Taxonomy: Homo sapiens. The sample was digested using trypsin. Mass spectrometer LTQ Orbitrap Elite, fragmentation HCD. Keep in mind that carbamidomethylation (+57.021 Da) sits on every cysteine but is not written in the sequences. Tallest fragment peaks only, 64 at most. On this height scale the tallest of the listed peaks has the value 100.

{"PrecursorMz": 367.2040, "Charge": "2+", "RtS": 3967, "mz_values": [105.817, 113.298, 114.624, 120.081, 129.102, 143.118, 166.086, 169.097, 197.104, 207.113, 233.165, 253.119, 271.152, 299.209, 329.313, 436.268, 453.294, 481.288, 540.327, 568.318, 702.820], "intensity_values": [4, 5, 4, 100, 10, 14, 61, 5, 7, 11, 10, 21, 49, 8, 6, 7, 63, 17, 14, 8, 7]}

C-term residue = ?
Phenylalanine, i.e. F.

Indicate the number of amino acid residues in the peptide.
7 residues in total.

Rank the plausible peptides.
RGGPISF (good, 85%)

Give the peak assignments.
120.081 imm F; 166.086 y1; 197.104 b2-NH3; 253.119 y2; 271.152 b3; 453.294 a5; 481.288 b5; 540.327 a6; 568.318 b6

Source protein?
Myosin-10 (MYH10, P35580), residues 1930 to 1936.

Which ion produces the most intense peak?
At m/z 120.081 the ion is imm F, which denotes the immonium ion of phenylalanine.